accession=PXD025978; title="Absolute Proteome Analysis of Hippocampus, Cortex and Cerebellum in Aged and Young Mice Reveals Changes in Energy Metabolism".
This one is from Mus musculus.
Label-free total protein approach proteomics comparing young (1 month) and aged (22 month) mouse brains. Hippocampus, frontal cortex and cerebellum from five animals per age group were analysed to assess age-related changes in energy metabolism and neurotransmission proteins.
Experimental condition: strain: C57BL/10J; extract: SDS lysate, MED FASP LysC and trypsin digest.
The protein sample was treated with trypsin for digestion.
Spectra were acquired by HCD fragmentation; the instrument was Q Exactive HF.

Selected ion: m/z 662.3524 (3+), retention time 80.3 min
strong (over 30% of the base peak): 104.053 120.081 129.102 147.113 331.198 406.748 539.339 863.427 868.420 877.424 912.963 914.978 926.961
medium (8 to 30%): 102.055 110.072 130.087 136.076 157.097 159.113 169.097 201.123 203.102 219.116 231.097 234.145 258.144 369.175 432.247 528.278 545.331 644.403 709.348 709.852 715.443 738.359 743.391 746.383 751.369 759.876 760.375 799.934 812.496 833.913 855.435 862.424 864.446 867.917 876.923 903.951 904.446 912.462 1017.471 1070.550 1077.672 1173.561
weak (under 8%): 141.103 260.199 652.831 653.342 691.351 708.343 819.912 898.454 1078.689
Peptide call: GVTEILRDGECPAVITPSK [99%]
Modified residues: none
Molecular formula: C85H145N23O29S
Precursor mass error: +2.7 ppm
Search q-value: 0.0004
From protein: Choline transporter-like protein 2 (Slc44a2, Q8BY89)
Species: Mus musculus
Fragment assignments: 147.113 = y(1), 234.145 = y(2), 331.198 = y(3), 432.247 = y(4), 545.331 = y(5), 644.403 = y(6), 715.443 = y(7), 812.496 = y(8), 406.748 = y(8)^2+, 743.391 = y(14)^2+, 799.934 = y(15)^2+, 864.446 = y(16)^2+, 914.978 = y(17)^2+, 157.097 = b(2), 258.144 = b(3), 1070.550 = b(10), 1173.561 = b(11), 130.087 = y(1)-17, 369.175 = b(4)-18, 129.102 = a(2), 102.055 = imm(E)